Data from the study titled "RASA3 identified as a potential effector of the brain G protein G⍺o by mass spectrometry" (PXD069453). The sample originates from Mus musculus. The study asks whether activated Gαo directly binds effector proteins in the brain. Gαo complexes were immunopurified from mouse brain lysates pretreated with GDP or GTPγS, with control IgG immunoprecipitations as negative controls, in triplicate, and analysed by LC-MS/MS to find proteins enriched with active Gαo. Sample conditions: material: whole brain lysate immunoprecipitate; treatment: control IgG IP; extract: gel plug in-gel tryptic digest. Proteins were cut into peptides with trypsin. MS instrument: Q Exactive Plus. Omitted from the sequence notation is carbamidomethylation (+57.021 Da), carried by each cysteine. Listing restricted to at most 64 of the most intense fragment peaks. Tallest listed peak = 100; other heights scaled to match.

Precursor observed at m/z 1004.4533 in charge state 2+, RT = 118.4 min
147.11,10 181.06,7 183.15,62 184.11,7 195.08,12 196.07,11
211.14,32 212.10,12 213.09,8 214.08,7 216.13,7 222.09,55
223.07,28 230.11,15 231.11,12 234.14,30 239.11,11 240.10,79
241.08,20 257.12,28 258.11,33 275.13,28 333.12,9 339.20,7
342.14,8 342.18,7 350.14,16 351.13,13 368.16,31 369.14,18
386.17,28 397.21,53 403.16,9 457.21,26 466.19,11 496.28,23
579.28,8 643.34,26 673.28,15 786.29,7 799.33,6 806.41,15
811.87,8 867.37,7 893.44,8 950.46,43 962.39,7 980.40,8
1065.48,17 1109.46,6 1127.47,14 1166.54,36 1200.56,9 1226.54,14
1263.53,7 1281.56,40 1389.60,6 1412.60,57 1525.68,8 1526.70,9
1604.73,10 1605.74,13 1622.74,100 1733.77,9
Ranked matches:
1. [Acetyl]-NTQPIMDTDGSYFVYSK (confidence 0.50)
2. something unlisted (confidence 0.50)
Measured neutral mass: 2006.892 Da
Annotated peaks: y14 at 1622.74, b2-H2O at 240.10, int PI-CO at 183.15, y12 at 1412.60, y3 at 397.21, y8 at 950.46, y11 at 1281.56, y10 at 1166.54, b2 at 258.11, int PI at 211.14, b3-H2O at 368.16, y2 at 234.14, b3 at 386.17, y5 at 643.34, int PIMD at 457.21, y4 at 496.28, b2-NH3 at 241.08, b3-NH3 at 369.14, y9 at 1065.48, int PIMDTD at 673.28, y6 at 806.41, a2 at 230.11, y14-H2O 13C at 1605.74, b4-NH3 at 466.19, y1 at 147.11, y14-H2O at 1604.73, y13 13C at 1526.70, y15-NH3 at 1733.77, y13 at 1525.68, b5-NH3 at 579.28, y7 at 893.44, y14(2+) at 811.87, int QPI at 339.20, int PIM at 342.18, y2-H2O at 216.13